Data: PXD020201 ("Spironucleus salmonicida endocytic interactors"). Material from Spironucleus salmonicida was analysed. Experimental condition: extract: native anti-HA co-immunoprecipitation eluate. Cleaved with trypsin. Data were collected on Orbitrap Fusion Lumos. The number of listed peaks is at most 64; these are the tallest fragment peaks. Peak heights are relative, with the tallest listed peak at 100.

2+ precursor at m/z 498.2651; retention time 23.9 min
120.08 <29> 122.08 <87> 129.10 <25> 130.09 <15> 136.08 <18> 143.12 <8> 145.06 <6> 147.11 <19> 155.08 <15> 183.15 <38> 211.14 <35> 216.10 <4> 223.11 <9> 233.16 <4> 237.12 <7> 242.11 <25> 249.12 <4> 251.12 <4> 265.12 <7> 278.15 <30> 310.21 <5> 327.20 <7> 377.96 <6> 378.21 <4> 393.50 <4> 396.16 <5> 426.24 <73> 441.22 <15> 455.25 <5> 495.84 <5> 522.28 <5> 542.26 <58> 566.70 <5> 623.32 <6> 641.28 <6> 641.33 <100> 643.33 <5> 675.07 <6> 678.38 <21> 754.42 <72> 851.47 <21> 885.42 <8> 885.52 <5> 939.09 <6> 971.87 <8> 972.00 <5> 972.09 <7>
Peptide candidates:
#1 SGPLVTYMK (very strong)
PTMs: none
Share of listed intensity explained: 69%
Bond coverage: 7 of 8
Source protein: Uncharacterized protein (SS50377_14291, V6LM49)
Observed mass: 994.516 Da
Order taken from the database: S1-G2
Interpreted peaks:
y1 +K: 147.11
y2 +M: 278.15
y3 +Y: 441.22
y4 +T: 542.26
y5 +V: 641.33
y6 +L: 754.42
y7 +P: 851.47
y7(2+): 426.24
b2 +SG: 145.06
b3 +P: 242.11
y1-H2O: 129.10
y1-NH3: 130.09
y5-H2O: 623.32
int GP: 155.08
int PL-CO: 183.15
int PL: 211.14
int TY-CO: 237.12
int TY: 265.12
int PLV: 310.21
int TYM: 396.16
immonium Y: 136.08